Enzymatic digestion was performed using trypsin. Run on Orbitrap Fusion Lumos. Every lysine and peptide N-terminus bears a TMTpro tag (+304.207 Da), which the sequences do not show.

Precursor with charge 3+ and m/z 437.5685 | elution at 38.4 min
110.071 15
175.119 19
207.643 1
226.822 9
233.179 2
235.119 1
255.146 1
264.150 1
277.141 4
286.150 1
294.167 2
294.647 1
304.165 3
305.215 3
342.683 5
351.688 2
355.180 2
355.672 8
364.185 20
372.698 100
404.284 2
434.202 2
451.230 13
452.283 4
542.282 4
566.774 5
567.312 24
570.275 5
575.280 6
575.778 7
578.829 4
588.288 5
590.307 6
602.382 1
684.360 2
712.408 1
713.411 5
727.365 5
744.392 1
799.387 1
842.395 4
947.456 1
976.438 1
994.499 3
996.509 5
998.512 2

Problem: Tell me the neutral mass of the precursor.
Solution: 1309.684 Da, found by subtracting 1.00728 from the m/z and multiplying the difference by 3.

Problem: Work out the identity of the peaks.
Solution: 175.119 [y1] | 304.165 [y2] | 451.230 [y3] | 744.392 [y5] | 372.698 [y5++] | 452.283 [b1] | 567.312 [b2] | 286.150 [y2-H2O] | 434.202 [y3-NH3] | 590.307 [y4-NH3] | 727.365 [y5-NH3] | 364.185 [y5-NH3++] | 842.395 [y6-NH3] | 294.167 [int. HR] | 570.275 [int. HRFE] | 110.071 [imm. H] | 305.215 [intact tag]

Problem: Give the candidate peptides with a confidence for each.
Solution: FDHRFER
Assignment confidence: near certain, 99%
Other contenders: nothing close

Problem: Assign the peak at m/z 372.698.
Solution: The ion y5++ accounts for m/z 372.698: the last 5 residues (HRFER), charge 2+.

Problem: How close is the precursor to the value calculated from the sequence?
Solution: Computed m/z 437.5690, giving -1.2 ppm error.

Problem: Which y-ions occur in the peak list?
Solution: y1, y2, y3 and y5.

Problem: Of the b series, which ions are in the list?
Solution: b1 and b2.